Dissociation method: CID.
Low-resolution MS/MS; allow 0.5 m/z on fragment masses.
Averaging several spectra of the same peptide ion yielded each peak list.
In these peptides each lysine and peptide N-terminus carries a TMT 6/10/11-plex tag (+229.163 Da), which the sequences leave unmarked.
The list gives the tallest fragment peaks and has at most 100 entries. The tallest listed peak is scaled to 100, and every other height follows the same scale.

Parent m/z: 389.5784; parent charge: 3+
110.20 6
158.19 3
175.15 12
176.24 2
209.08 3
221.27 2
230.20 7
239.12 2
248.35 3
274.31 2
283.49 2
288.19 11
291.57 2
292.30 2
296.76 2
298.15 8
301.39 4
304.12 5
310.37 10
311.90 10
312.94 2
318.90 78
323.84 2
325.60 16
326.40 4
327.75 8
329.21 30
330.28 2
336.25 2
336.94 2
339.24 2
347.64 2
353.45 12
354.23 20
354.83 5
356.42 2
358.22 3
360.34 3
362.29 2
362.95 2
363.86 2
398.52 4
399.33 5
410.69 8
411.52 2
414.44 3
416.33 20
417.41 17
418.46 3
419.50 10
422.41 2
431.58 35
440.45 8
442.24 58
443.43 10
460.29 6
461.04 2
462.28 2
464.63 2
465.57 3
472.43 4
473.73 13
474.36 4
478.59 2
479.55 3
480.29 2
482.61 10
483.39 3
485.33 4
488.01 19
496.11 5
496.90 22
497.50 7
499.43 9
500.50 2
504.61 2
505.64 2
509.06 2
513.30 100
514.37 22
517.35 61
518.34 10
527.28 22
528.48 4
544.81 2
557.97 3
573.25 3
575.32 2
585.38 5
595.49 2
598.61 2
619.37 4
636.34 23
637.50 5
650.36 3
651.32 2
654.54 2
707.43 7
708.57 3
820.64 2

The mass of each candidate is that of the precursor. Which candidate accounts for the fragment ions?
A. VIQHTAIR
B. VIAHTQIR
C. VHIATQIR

B, namely VIAHTQIR. Counting the matched b and y ions gives 12 for A, 16 for B and 11 for C.

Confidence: very high
Assignments:
110.20 imm. H
175.15 y1
288.19 y2
318.90 y5-H2O²⁺
325.60 b4²⁺
327.75 y5²⁺
329.21 b1
354.23 y6-H2O²⁺
416.33 y3
431.58 b6-H2O²⁺
442.24 b2
443.43 b2 13C
485.33 a3
488.01 b7-H2O²⁺
496.90 b7²⁺
513.30 b3
514.37 b3 13C
517.35 y4
518.34 y4 13C
636.34 y5-H2O
637.50 y5-H2O 13C
650.36 b4